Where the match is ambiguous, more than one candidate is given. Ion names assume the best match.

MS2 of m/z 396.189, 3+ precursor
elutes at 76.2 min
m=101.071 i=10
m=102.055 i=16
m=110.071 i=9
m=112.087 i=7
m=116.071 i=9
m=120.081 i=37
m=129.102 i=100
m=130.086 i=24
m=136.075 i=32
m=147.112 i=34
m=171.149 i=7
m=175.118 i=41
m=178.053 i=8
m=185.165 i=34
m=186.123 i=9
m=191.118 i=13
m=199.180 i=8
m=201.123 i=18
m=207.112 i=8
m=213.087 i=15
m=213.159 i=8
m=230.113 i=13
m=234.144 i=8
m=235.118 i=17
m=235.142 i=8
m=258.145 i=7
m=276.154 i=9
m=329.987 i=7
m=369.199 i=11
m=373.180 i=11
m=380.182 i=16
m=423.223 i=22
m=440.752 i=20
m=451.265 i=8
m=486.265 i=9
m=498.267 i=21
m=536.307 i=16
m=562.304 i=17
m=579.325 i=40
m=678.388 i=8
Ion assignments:
147.112	y1
423.223	y7²⁺
213.087	b2
129.102	y1-H2O
130.086	y1-NH3
101.071	imm. Q
102.055	imm. E
Best hit: [Gln->pyro-Glu]-QTEEQVNDLK (confidence 55%); else RFPGYDSESK at M+1 (confidence 10%); else none of these (confidence 35%)
Precursor neutral mass: 1185.545 Da

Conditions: Species in the dataset: Homo sapiens and Mus musculus. Sample details: material: heart; time: adult (90 days); extract: mitochondria-enriched protein extract. Proteolysis was carried out with trypsin. Spectra from Q Exactive.